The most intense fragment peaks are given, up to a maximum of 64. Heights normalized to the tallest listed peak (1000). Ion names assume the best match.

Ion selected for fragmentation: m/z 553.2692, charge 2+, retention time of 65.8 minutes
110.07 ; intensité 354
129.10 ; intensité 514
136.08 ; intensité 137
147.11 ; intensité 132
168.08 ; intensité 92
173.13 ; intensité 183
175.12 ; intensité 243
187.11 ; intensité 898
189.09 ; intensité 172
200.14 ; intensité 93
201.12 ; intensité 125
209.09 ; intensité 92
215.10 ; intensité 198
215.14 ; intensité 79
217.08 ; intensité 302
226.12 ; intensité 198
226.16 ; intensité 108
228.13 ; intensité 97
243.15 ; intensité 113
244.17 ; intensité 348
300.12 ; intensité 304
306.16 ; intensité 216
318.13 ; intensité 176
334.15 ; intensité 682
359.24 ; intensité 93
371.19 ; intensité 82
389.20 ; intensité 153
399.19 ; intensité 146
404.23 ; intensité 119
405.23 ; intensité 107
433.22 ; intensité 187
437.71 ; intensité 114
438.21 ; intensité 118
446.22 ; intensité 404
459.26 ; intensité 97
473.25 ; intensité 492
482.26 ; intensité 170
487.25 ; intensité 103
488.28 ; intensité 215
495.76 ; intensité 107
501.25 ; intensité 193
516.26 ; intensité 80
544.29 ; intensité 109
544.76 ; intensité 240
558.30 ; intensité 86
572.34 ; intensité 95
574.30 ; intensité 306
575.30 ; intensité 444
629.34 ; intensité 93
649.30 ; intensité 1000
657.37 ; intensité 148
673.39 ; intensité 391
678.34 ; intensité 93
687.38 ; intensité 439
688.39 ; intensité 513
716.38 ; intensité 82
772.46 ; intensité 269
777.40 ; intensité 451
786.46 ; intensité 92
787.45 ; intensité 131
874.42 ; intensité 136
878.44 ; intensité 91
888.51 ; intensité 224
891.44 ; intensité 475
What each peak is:
175.12	y1+ +R
359.24	y3+ +IA
488.28	y4+ +E
649.30	y5+ +C(+58.01)
777.40	y6+ +K
389.20	y6++
891.44	y7+ +N
446.22	y7++
495.76	y8++ +V
215.10	b2+ +DV
874.42	y7-NH3+
437.71	y7-NH3++
487.25	y8-NH3++
187.11	a2+
544.76	prec-NH3++
438.21	y7-NH3++ iso1
Proposed peptide: DVNKC(+58.01)EIAR (prob. 0.99)
Modified residues: carboxymethylation on C5; Calculated mass: 1104.5234 Da; Precursor error: +0.4 ppm; Explained intensity: 34%; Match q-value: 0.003; Source protein: Coronin-1C (CORO1C, Q9ULV4); Location: 326-334; Organism: Homo sapiens; Cleavage: one end was not made by the enzyme

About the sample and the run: In terms of species, the sample is from Homo sapiens. Experimental condition: material: immortalized podocytes, streptavidin pulldown; treatment: BioID bait Rac1; genotype: wild type. Digested with trypsin. Instrument used: Orbitrap Fusion.